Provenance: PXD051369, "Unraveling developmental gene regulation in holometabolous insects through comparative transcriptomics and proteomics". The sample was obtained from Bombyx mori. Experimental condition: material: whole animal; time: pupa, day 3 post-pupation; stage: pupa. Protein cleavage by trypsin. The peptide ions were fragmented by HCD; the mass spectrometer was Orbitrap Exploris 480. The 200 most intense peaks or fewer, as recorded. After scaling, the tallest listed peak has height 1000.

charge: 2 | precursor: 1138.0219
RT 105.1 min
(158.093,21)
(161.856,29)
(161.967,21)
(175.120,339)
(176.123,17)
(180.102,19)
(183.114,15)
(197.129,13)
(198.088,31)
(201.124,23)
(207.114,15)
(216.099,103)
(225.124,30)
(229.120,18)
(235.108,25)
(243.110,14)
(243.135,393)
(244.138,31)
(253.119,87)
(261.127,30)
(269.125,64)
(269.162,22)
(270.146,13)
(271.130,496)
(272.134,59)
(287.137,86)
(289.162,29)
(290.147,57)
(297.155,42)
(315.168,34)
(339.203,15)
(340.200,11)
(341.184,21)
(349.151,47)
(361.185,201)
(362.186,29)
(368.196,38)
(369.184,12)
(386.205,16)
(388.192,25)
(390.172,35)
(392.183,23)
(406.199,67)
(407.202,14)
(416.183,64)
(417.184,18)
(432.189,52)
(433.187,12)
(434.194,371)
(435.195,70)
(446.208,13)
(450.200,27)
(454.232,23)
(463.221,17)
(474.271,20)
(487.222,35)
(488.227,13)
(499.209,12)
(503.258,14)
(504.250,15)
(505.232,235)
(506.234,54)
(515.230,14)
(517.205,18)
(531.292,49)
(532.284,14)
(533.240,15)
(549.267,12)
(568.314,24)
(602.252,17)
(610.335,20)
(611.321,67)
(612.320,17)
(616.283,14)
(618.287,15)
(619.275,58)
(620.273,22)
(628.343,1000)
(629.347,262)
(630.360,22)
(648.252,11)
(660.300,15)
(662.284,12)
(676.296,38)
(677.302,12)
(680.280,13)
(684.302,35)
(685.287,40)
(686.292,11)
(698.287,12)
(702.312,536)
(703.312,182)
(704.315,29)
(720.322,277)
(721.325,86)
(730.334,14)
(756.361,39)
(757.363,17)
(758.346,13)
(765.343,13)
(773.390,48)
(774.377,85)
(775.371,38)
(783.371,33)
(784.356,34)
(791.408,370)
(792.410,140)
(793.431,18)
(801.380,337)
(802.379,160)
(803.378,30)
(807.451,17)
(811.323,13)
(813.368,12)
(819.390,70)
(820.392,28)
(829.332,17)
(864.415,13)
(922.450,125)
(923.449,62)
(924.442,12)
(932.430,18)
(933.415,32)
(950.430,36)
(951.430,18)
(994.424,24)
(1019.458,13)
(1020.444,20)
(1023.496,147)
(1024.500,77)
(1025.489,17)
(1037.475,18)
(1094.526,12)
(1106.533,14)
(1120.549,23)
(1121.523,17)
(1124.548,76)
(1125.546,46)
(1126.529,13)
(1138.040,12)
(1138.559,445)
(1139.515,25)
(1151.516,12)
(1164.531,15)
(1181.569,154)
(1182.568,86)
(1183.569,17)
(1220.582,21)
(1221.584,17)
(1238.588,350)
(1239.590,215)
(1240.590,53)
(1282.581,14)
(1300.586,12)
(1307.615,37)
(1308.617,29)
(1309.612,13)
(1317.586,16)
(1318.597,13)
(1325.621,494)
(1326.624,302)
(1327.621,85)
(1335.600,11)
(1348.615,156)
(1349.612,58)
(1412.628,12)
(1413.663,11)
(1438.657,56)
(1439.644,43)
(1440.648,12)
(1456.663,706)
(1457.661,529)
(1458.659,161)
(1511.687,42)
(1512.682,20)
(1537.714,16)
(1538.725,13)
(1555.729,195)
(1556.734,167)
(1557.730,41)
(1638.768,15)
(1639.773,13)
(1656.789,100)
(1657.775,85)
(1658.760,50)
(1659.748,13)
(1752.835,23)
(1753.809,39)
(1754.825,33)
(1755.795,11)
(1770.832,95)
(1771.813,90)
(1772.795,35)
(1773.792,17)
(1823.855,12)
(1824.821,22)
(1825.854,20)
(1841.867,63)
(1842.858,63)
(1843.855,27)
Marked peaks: 175.120 y1, 290.147 y2, 361.185 y3, 474.271 y4, 531.292 y5, 628.343 y6, 791.408 y7, 922.450 y8, 1023.496 y9, 1124.548 y10, 1181.569 y11, 1238.588 y12, 1325.621 y13, 1456.663 y14, 1555.729 y15, 1656.789 y16, 1770.832 y17, 1841.867 y18, 271.130 b2, 434.194 b3, 505.232 b4, 619.275 b5, 720.322 b6, 819.390 b7, 950.430 b8, 1037.475 b9, 1151.516 b11, 158.093 y1-NH3, 610.335 y6-H2O, 611.321 y6-NH3, 773.390 y7-H2O, 774.377 y7-NH3, 1106.533 y10-H2O, 1164.531 y11-NH3, 1220.582 y12-H2O, 1307.615 y13-H2O, 1438.657 y14-H2O, 1537.714 y15-H2O, 1638.768 y16-H2O, 1753.809 y17-NH3, 1823.855 y18-H2O, 1824.821 y18-NH3, 253.119 b2-H2O, 416.183 b3-H2O, 487.222 b4-H2O, 602.252 b5-NH3, 702.312 b6-H2O, 801.380 b7-H2O, 932.430 b8-H2O, 1019.458 b9-H2O, 1020.444 b9-NH3, 1335.600 b13-H2O, 243.135 a2, 406.199 a3, 183.114 internal TV-H2O, 198.088 internal NT-H2O, 201.124 internal TV, 207.114 internal YA-CO, 216.099 internal NT, 235.108 internal YA, 269.125 internal ANT-H2O, 287.137 internal ANT, 297.155 internal NTV-H2O, 315.168 internal NTV, 339.203 internal PGIA, 349.151 internal YAN, 386.205 internal ANTV, 446.208 internal NTVM, 450.200 internal YANT, 454.232 internal PGIAD, 176.123 y1 M+1, 244.138 a2 M+1, 272.134 b2 M+1, 362.186 y3 M+1, 407.202 a3 M+1, 417.184 b3-H2O M+1, 435.195 b3 M+1, 488.227 b4-H2O M+1, 506.234 b4 M+1, 612.320 y6-NH3 M+1, 620.273 b5 M+1, 629.347 y6 M+1, 703.312 b6-H2O M+1, 704.315 b6-H2O M+2, 721.325 b6 M+1, 792.410 y7 M+1, 802.379 b7-H2O M+1, 803.378 b7-H2O M+2, 820.392 b7 M+1, 923.449 y8 M+1, 951.430 b8 M+1, 1024.500 y9 M+1, 1125.546 y10 M+1, 1182.568 y11 M+1, 1183.569 y11 M+2, 1221.584 y12-H2O M+1, 1239.590 y12 M+1, 1240.590 y12 M+2, 1308.617 y13-H2O M+1, 1309.612 y13-H2O M+2, 1326.624 y13 M+1, 1327.621 y13 M+2, 1457.661 y14 M+1, 1458.659 y14 M+2, 1538.725 y15-H2O M+1, 1556.734 y15 M+1, 1557.730 y15 M+2, 1639.773 y16-H2O M+1, 1754.825 y17-NH3 M+1, 1842.858 y18 M+1, 1843.855 y18 M+2
ID: (+42.01)-DLYANTVMSGGTTMYPGIADR (0.85)
Modified residues: acetylation on the N-terminus
Chemical formula: C97H151N25O34S2
Bonds covered: 19 of 20
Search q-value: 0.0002
Organism: Bombyx mori
Order not shown by the fragments: D1-L2